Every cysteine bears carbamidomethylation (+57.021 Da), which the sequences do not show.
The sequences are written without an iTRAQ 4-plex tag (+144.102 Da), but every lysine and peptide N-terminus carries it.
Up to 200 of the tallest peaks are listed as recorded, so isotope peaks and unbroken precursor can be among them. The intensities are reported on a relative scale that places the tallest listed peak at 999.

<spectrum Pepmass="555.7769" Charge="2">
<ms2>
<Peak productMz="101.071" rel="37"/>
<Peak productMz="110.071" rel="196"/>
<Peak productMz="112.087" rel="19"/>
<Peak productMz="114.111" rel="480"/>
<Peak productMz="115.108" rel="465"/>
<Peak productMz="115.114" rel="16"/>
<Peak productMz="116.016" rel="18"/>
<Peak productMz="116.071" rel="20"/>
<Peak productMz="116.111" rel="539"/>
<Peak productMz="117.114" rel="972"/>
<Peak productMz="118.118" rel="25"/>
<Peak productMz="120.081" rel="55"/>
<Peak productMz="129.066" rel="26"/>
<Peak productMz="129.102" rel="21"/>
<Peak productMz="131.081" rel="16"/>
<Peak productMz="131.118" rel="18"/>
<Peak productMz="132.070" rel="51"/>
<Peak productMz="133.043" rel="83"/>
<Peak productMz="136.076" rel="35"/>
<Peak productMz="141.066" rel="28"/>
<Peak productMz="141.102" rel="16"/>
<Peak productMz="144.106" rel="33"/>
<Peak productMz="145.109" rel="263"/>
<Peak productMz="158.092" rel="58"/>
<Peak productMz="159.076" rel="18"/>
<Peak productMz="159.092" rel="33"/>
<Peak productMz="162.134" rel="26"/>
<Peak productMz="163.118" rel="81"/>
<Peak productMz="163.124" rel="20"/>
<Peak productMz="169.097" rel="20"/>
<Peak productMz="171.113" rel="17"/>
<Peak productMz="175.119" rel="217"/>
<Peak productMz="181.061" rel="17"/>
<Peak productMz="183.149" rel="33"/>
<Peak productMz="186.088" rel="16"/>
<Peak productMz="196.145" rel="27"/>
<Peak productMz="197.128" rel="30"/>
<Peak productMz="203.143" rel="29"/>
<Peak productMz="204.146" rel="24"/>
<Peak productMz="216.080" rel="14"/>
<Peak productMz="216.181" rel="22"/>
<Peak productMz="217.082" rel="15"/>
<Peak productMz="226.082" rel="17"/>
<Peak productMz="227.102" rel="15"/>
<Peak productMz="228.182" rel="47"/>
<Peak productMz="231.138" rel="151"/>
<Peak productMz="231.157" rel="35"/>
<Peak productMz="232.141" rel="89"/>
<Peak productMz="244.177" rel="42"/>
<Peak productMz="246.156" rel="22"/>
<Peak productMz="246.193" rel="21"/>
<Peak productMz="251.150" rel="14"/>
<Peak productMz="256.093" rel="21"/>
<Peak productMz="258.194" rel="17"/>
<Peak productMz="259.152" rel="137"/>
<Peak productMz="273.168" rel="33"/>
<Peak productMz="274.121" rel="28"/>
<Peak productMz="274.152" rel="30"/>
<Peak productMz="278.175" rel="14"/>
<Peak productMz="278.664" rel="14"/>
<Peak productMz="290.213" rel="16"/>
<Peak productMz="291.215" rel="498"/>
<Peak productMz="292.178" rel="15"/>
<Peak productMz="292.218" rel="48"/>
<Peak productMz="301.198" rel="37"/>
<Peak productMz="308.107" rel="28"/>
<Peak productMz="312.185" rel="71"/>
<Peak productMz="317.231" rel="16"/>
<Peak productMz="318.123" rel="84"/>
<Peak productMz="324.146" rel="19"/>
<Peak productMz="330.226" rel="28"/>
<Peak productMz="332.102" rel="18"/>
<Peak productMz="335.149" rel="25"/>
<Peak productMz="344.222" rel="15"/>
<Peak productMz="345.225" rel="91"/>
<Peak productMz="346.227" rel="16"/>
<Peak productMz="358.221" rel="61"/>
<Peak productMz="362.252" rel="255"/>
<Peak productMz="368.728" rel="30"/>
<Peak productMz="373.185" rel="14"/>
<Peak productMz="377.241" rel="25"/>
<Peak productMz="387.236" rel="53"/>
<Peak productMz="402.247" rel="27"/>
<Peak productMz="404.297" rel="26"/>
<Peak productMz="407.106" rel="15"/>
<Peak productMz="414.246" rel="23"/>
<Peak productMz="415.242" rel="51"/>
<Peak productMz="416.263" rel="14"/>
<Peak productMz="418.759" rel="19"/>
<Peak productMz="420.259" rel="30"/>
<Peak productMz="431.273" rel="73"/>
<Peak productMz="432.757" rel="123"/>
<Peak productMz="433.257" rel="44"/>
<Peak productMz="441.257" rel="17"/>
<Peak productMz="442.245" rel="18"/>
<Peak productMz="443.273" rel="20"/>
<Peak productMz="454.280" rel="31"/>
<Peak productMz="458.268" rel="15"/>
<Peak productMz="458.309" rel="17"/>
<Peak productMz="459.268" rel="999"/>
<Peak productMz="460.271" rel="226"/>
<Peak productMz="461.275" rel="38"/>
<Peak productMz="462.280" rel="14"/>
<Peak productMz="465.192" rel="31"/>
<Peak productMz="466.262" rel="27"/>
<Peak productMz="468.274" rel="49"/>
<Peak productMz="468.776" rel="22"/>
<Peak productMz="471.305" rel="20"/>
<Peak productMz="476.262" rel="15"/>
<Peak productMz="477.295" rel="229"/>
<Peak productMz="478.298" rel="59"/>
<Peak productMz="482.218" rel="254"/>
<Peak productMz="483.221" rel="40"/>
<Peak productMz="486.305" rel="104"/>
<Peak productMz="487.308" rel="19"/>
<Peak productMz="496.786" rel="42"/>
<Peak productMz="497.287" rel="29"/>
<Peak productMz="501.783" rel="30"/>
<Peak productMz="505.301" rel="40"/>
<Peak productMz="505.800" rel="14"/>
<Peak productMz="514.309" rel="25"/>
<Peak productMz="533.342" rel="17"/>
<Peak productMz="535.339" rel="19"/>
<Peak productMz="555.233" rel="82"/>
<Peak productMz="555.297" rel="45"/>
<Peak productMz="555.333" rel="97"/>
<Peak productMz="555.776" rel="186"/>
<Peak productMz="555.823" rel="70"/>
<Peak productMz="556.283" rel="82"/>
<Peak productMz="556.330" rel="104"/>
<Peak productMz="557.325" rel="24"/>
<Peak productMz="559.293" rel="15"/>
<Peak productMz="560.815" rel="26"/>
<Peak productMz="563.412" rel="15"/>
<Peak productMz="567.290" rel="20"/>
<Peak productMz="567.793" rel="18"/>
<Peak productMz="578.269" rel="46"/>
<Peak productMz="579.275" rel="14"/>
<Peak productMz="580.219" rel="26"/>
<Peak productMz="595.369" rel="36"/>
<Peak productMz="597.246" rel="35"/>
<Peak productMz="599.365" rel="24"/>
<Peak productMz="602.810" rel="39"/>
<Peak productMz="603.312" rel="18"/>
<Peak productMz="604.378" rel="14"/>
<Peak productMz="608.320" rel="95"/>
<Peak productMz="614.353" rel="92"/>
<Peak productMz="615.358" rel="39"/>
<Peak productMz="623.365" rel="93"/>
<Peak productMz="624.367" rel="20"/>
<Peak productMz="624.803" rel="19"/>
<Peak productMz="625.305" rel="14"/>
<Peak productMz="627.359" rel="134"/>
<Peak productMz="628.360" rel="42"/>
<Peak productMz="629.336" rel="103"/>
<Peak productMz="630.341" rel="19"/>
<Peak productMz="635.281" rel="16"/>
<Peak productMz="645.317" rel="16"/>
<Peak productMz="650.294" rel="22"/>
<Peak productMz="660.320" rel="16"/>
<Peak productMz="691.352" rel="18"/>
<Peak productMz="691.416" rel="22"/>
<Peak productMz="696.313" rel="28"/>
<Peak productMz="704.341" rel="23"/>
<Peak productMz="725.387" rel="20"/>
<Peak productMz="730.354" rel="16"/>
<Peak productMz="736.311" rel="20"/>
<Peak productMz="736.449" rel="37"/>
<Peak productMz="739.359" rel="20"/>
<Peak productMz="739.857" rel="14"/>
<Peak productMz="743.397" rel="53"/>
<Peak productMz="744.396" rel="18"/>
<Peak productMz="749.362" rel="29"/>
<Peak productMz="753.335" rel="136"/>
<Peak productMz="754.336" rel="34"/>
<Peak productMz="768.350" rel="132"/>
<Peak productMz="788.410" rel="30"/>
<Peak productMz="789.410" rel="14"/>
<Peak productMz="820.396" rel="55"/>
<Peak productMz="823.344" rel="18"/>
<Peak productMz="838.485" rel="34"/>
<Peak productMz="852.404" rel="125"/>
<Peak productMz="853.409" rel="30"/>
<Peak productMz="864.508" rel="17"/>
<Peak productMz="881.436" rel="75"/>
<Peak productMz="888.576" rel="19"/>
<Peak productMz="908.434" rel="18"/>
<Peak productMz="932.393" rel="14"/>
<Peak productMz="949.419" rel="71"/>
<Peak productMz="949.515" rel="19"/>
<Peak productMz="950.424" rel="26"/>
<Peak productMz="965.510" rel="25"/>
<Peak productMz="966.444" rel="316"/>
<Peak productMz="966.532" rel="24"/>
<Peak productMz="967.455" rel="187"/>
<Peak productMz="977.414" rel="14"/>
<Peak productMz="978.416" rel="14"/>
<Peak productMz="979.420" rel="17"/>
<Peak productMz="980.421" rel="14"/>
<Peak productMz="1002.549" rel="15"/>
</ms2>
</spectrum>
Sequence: NVGVDFCR (firm)
Monoisotopic mass: 1109.5410 Da; Precursor mass error: -1.5 ppm; Intensity explained: 37%; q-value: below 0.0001; From protein: Sperm-associated antigen 17 (Spag17, Q5S003); Protein positions: 2199-2206; Protein's organism: Mus musculus; Order taken from the database: none
Fragment assignments: 112.087 = immonium R-NH3, 114.111 = reporter ion, 115.108 = reporter ion, 115.114 = reporter ion, 116.111 = reporter ion, 117.114 = reporter ion, 118.118 = reporter ion 13C, 120.081 = immonium F, 133.043 = immonium C(cam), 145.109 = cleaved tag, 158.092 = y1-NH3, 175.119 = y1, 231.157 = a1, 259.152 = b1, 318.123 = y2-NH3, 330.226 = a2, 335.149 = y2, 358.221 = b2, 415.242 = b3, 465.192 = y3-NH3, 482.218 = y3, 483.221 = y3 13C, 514.309 = b4, 555.776 = prec^2, 556.283 = prec^2 13C, 580.219 = y4-NH3, 597.246 = y4, 629.336 = b5, 630.341 = b5 13C, 696.313 = y5, 736.311 = y6-NH3, 753.335 = y6, 754.336 = y6 13C, 852.404 = y7, 853.409 = y7 13C

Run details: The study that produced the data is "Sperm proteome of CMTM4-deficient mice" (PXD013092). Sample: Mus musculus. The digestion used trypsin. The instrument in this experiment was Q Exactive.